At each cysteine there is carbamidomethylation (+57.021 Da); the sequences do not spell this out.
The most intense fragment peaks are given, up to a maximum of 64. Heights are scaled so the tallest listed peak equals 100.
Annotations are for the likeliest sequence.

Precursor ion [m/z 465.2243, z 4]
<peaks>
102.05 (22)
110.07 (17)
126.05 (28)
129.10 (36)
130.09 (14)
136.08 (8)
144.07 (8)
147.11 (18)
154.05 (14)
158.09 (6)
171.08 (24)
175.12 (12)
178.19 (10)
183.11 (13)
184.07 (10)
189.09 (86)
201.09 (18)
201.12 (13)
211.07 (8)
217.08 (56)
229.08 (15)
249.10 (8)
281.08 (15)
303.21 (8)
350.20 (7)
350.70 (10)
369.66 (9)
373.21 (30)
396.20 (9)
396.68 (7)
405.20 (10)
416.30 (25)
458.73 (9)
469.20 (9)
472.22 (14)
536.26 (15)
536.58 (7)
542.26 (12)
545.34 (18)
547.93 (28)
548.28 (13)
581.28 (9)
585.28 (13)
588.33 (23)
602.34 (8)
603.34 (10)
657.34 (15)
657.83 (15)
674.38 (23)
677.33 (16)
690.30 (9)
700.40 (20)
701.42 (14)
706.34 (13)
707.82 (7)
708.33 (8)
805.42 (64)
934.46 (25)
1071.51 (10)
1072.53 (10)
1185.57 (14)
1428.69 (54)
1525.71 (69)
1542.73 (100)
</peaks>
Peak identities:
y1: 147.11
y2: 303.21
y3: 416.30
y4: 545.34
y5: 674.38
y6: 805.42
y7: 934.46
y8: 1071.51
y8^2+: 536.26
y9: 1185.57
y10^2+: 657.34
y11: 1428.69
y12: 1542.73
y13^3+: 547.93
b2: 217.08
y1-H2O: 129.10
y1-NH3: 130.09
y7-H2O^2+: 458.73
y11-NH3^2+: 706.34
y12-NH3: 1525.71
a2: 189.09
int. NDKN: 472.22
imm E: 102.05
imm H: 110.07
Candidate sequences:
#1 SEVNDKNHEMEEIRK [confident]
Chemical formula: C75H124N24O29S; Monoisotopic mass: 1856.8687 Da; Precursor error: -0.3 ppm; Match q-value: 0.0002; Observed mass: 1856.868 Da; Stretches of unproven order: S1-E2

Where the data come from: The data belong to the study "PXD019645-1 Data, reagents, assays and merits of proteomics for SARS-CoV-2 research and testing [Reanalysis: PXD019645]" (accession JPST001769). Protein cleavage by trypsin. The mass spectrometer was Orbitrap Fusion Lumos.